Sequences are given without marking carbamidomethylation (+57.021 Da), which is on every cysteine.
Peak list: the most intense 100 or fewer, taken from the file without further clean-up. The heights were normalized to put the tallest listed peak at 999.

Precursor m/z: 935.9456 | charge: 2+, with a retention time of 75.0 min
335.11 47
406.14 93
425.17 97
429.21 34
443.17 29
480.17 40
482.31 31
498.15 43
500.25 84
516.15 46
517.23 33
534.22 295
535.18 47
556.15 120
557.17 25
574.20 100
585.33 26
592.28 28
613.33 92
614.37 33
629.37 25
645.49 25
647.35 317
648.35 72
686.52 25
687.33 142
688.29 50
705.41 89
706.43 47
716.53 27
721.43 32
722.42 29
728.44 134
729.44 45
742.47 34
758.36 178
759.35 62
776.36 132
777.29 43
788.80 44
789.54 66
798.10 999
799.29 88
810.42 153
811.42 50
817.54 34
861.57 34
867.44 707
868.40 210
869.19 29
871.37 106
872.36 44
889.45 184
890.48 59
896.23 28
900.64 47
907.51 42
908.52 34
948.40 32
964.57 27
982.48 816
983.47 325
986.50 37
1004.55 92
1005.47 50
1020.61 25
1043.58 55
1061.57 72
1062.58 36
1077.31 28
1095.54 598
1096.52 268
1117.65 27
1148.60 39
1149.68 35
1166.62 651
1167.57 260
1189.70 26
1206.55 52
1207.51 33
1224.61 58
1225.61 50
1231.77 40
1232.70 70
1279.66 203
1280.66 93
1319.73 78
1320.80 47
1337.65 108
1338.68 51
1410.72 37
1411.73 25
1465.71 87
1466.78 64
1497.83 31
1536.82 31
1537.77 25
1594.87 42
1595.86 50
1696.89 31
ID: EFPSMLALDGYIQACR - 99%
Elemental formula: C82H127N21O25S2
Monoisotopic mass: 1869.8753 Da
Error: +0.7 ppm
Explained intensity: 82%
Backbone bonds with an ion: 14 of 15
Neutral mass: 1869.877 Da
What each peak is: y14²⁺ = 798.10, y8 = 982.48, y7 = 867.44, y10 = 1166.62, y9 = 1095.54, y8+i = 983.47, y5 = 647.35, y4 = 534.22, y9+i = 1096.52, y10+i = 1167.57, y7+i = 868.40, y11 = 1279.66, b8 = 889.45, b7-H2O = 758.36, y6 = 810.42, b6-H2O = 687.33, b7 = 776.36, b12 = 1337.65, b8-H2O or y15²⁺ = 871.37, b5-H2O = 574.20, y11+i = 1280.66, y3 = 406.14, b9 = 1004.55, b6 = 705.41, b13 = 1465.71, b12-H2O = 1319.73, y5+i = 648.35, b10 = 1061.57, b13+i = 1466.78, b8+i = 890.48, b11 = 1224.61, b10-H2O = 1043.58, b11-H2O = 1206.55, b12+i = 1338.68, b11+i = 1225.61, b9+i = 1005.47, y6+i = 811.42, y14+i = 1595.86, b12-H2O+i = 1320.80, b6+i = 706.43, y2 = 335.11, y4+i = 535.18, y4-H2O = 516.15, b7+i = 777.29, y14 = 1594.87, y10-H2O = 1148.60, y12 = 1410.72, b9-H2O = 986.50, b10+i = 1062.58, y10-H2O+i = 1149.68, b11-H2O+i = 1207.51, b14 = 1536.82, y13 = 1497.83, b15 = 1696.89, b4-H2O = 443.17, b5 = 592.28, b14+i = 1537.77, y12+i = 1411.73, y5-H2O = 629.37

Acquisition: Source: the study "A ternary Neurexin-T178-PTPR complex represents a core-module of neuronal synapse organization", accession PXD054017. Species in the dataset: Mus musculus and Rattus norvegicus. Sample conditions: material: brain membrane fraction; treatment: affinity purification with anti-NRX1-3; method: Orbitrap Elite, CID top10. The protease here was trypsin. The peptide ions were fragmented by CID. Fragments were measured at unit resolution, so match them within 0.5 m/z.